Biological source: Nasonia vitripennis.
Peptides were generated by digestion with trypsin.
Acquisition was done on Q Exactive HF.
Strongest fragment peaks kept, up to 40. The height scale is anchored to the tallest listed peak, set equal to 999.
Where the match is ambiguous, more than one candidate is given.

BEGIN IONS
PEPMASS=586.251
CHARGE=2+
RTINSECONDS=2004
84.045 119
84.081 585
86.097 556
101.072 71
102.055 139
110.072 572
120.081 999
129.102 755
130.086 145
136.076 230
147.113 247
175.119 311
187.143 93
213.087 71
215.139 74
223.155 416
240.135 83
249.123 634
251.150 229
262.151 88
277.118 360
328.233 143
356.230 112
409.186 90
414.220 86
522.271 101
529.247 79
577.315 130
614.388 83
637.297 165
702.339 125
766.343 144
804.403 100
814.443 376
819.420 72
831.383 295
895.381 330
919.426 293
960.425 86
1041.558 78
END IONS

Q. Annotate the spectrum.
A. 120.081: imm. F; 249.123: a2; 86.097: imm. L/I; 277.118: b2; 895.381: y7; 175.119: y1; 831.383: y7-CH4SO; 637.297: y5; 766.343: y6; 102.055: imm. E; 702.339: y6-CH4SO; 84.045: imm. E-H2O; 522.271: y4; 409.186: y3; 262.151: y2; 960.425: y8-CH4SO

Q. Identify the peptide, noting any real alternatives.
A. FEEEDLM(ox)SR
Conf.: 99%

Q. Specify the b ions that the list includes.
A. b2.

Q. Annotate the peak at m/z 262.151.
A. The signal at m/z 262.151 is annotated y2: the last 2 residues (SR), charge 1+.

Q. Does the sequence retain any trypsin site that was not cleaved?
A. No.

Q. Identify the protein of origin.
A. PPM-type phosphatase domain-containing protein (A0A7M7G8C3), residues 1333 to 1341.